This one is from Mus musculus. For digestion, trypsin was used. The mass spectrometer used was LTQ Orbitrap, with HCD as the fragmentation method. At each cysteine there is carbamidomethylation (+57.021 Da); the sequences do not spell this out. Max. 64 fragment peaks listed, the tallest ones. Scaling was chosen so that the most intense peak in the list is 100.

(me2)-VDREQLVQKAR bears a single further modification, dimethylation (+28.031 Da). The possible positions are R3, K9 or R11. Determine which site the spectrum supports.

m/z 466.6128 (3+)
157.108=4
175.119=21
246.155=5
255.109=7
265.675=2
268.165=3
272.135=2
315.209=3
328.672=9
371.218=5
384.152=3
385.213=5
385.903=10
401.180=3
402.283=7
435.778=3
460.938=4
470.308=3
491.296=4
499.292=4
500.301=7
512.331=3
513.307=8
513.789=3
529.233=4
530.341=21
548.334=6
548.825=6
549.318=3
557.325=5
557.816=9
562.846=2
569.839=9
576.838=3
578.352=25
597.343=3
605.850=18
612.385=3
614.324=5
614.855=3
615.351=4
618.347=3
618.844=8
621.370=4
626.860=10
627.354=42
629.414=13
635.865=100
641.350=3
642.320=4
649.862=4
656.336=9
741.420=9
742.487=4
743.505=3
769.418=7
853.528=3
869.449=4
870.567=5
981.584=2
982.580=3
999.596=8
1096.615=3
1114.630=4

Judged by y1 at 175.119, y2 at 246.155 and b9²⁺ at 576.838, the fit is to K9 and not to R11. The modification must be on K9, not on R3, to fit y4 at 530.341, y5 at 629.414 and b5 at 656.336. The modification is assigned to K9: (me2)-VDREQLVQK(me2)AR.

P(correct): 90%
Peak labels:
y1: 175.119
y2: 246.155
y3: 402.283
y4: 530.341
y4²⁺: 265.675
y5: 629.414
y5²⁺: 315.209
y6: 742.487
y7²⁺: 435.778
y8: 999.596
y8²⁺: 500.301
y9²⁺: 578.352
y9³⁺: 385.903
y10²⁺: 635.865
b5: 656.336
b5²⁺: 328.672
b6: 769.418
b6²⁺: 385.213
b9²⁺: 576.838
y1-H2O: 157.108
y4-H2O: 512.331
y5-NH3: 612.385
y7-NH3: 853.528
y8-H2O: 981.584
y8-H2O²⁺: 491.296
y9-NH3²⁺: 569.839
y10-H2O²⁺: 626.860
y10-NH3²⁺: 627.354
a6: 741.420
prec-NH3³⁺: 460.938
int(DR): 272.135
int(DRE): 401.180
int(DREQ): 529.233
y8-H2O iso1: 982.580